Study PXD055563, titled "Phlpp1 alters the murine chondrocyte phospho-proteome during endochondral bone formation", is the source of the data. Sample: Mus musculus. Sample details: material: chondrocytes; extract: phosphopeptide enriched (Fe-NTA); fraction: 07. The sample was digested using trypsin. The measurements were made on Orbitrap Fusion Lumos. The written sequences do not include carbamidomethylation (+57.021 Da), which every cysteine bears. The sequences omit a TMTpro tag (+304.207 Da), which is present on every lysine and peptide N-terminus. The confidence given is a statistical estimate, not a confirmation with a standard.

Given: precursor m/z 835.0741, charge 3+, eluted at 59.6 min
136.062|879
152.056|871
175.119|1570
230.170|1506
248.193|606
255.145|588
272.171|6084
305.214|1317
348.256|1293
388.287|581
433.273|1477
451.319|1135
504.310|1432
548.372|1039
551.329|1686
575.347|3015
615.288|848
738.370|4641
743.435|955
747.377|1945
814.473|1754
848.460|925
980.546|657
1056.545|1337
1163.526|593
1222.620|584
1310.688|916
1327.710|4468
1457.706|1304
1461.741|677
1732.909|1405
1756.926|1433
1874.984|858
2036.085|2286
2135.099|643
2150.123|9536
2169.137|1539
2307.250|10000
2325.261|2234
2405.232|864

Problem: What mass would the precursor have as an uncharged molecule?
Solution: Evaluating 3 × (m/z − 1.00728) gives 2502.200 Da.

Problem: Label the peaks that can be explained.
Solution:
y1+ 175.119
y2-NH3+ 255.145
y2+ 272.171
cleaved tag 305.214
b1+ 433.273
b2+ 504.310
y5-H3PO4+ 551.329
b3+ 575.347
b5+ 743.435
b6+ 814.473
y8-H3PO4+ 848.460
b8-H3PO4+ 980.546
y12-H3PO4+ 1327.710
b15-H3PO4+ 1756.926

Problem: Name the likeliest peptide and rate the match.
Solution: QAAPAAPS[Phospho]PPERPAEPVT[Phospho]PR 99%

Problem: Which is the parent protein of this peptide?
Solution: Centromere protein U (Cenpu, Q8C4M7), residues 157 to 176.

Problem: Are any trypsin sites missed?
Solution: No site was missed.

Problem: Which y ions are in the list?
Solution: y1 and y2.

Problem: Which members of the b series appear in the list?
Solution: b1, b2, b3, b5 and b6.